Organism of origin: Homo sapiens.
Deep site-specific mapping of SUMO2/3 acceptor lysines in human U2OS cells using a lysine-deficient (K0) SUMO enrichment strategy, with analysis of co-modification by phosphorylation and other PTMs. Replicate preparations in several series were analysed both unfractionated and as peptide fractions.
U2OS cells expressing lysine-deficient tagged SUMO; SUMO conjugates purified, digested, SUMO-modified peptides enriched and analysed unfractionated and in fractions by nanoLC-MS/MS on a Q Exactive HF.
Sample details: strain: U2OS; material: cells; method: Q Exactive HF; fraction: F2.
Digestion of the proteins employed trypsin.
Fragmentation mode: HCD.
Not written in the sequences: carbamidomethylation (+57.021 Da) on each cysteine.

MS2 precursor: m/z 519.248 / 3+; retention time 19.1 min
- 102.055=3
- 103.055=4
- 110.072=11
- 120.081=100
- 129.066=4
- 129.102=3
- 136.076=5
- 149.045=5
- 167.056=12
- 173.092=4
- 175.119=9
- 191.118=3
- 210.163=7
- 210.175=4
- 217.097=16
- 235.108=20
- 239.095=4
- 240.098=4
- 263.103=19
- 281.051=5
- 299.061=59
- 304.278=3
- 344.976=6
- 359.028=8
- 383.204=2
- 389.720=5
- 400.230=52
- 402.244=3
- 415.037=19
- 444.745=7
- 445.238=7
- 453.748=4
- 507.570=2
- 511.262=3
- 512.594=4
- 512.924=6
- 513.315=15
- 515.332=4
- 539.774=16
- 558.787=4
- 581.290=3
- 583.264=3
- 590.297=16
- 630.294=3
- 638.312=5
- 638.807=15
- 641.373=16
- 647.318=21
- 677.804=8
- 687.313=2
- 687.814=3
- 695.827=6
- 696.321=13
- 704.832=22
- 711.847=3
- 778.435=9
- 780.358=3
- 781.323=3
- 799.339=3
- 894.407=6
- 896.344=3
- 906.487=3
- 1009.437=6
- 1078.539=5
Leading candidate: FDNTGDQHQIPQR
Probability correct: 0.99
PTMs: none; Explained intensity: 61%; From protein: Zinc finger protein 77 (ZNF77, Q15935); Residues: 89-101; Stretches of unproven order: P11-Q12
Peak labels: 110.072: H immonium, 120.081: F immonium, 175.119: y1+, 235.108: a2+, 263.103: b2+, 383.204: y3-NH3+, 389.720: y6++, 400.230: y3+, 445.238: y7-NH3++, 453.748: y7++, 511.262: y8++, 513.315: y4+, 539.774: y9++, 581.290: y10-H2O++, 590.297: y10++, 638.312: y11-H2O++, 638.807: y11-NH3++, 641.373: y5+, 647.318: y11++, 695.827: y12-H2O++, 696.321: y12-NH3++, 704.832: y12++, 778.435: y6+, 906.487: y7+, 1078.539: y9+